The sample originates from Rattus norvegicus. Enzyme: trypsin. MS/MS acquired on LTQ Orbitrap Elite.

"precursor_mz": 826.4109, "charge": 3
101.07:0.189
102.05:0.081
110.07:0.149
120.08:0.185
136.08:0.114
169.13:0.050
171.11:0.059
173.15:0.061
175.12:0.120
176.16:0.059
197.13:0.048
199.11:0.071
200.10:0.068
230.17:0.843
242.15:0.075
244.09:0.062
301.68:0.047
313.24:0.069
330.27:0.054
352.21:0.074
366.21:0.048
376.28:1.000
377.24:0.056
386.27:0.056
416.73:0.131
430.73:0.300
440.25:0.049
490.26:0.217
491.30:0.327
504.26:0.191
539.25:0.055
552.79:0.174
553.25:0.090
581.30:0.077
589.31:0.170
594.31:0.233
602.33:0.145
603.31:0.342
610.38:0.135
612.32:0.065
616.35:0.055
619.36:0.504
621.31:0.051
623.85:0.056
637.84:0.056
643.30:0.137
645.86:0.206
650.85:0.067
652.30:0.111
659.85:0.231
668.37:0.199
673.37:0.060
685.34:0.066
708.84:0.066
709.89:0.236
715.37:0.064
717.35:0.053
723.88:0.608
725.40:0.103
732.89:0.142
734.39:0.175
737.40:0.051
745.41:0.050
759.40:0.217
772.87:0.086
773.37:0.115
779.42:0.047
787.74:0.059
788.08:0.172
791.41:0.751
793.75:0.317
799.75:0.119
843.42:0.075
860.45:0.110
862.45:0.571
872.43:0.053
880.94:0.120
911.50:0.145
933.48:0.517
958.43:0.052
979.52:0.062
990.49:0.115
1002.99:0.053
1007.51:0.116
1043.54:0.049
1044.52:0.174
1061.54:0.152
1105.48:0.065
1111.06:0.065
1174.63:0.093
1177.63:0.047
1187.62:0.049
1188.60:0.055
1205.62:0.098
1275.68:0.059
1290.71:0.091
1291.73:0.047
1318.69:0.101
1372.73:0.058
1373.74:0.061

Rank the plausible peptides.
[TMT6plex]-FS[Phospho]REEFPTLQAAGDQDK[TMT6plex]
Conf.: near certain
Lower-ranked matches: none

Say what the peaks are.
101.07 is immonium Q | 102.05 is immonium E | 120.08 is immonium F | 171.11 is int PT-28 | 199.11 is int PT | 200.10 is int QA | 230.17 is intact tag | 242.15 is int LQ | 244.09 is int DQ | 301.68 is b3-98(2+) | 366.21 is b4-98(2+) | 376.28 is y1 | 377.24 is b1 | 430.73 is b5-98(2+) | 440.25 is int PTLQ | 491.30 is y2 | 504.26 is b6-98(2+) | 552.79 is b7-98(2+) | 553.25 is b6(2+) | 602.33 is y3-17 | 603.31 is b8-98(2+) | 619.36 is y3 | 643.30 is b8-18(2+) | 652.30 is b8(2+) | 659.85 is b9-98(2+) | 708.84 is b9(2+) | 723.88 is b10-98(2+) | 734.39 is y4 | 759.40 is b11-98(2+) | 772.87 is b10(2+) | 773.37 is b10(2+) M+1 | 791.41 is y5 | 793.75 is prec-98(3+) | 860.45 is b5-98 | 862.45 is y6 | 880.94 is b14-98(2+) | 933.48 is y7 | 958.43 is b5 | 1007.51 is b6-98 | 1043.54 is y8-18 | 1044.52 is y8-17 | 1061.54 is y8 | 1105.48 is b6 | 1174.63 is y9 | 1205.62 is b8-98 | 1275.68 is y10 | 1318.69 is b9-98 | 1372.73 is y11 | 1373.74 is y11 M+1

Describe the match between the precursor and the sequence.
Referenced to the computed m/z of 826.4086, the error is +2.7 ppm.

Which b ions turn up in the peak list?
b1, b5, b6, b8, b9 and b10.

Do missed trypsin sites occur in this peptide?
1, on the C-terminal side of R3.

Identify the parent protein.
Protein PRRC2A (Prrc2a, Q6MG48), residues 165 to 181.